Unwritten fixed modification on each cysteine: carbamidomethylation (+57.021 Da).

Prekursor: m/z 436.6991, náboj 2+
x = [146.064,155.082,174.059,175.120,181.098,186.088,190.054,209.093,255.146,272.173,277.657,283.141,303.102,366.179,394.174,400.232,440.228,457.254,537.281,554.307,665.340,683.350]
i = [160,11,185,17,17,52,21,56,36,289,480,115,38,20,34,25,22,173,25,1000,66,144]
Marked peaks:
mz,ion
175.120,y1 +R
272.173,y2 +P
400.232,y3 +Q
457.254,y4 +G
554.307,y5 +P
277.657,y5^2
683.350,y6 +E
190.054,b1 +[Acetyl]-M[Oxidation]
255.146,y2-NH3
440.228,y4-NH3
537.281,y5-NH3
665.340,y6-H2O
155.082,internal PG
186.088,internal GQ
283.141,internal PGQ
Assignment: [Acetyl]-M[Oxidation]EPGQPR - high, 90%
PTMs: acetylation on the N-terminus and oxidation on M1; Precursor error: -2.5 ppm; Bonds covered: 6 of 6; Species: Homo sapiens; Observed mass: 871.384 Da; Stretches of unproven order: none

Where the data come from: Sample origin: Homo sapiens. Proteolysis: trypsin. Fragmented by HCD.